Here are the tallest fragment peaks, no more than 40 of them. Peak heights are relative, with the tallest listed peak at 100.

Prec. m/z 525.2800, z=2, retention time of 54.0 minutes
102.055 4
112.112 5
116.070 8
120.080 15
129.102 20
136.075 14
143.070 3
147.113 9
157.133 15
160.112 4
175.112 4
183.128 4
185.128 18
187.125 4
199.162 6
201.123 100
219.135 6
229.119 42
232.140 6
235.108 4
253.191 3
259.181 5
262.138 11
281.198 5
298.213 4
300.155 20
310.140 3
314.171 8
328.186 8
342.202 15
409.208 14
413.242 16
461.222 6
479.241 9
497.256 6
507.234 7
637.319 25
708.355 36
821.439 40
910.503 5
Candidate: DILALDFDK
Probability correct: 99%
Chemical formula: C48H76N10O16
Monoisotopic mass: 1048.5441 Da
Mass error: +1.3 ppm
Explained intensity: 75%
Bond coverage: 6 of 8
Precursor neutral mass: 1048.545 Da
Order not fixed by the main ion series: D1-I2, L5-D6
Explained peaks: y1 at 147.113 | y2 at 262.138 | y3 at 409.208 | y5 at 637.319 | y6 at 708.355 | y7 at 821.439 | b2 at 229.119 | b3 at 342.202 | b4 at 413.242 | y1-H2O at 129.102 | a2 at 201.123 | int LA-CO at 157.133 | int LA at 185.128 | int ILA at 298.213 | int ALD at 300.155 | immonium F at 120.080

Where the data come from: Peptides were generated by digestion with trypsin.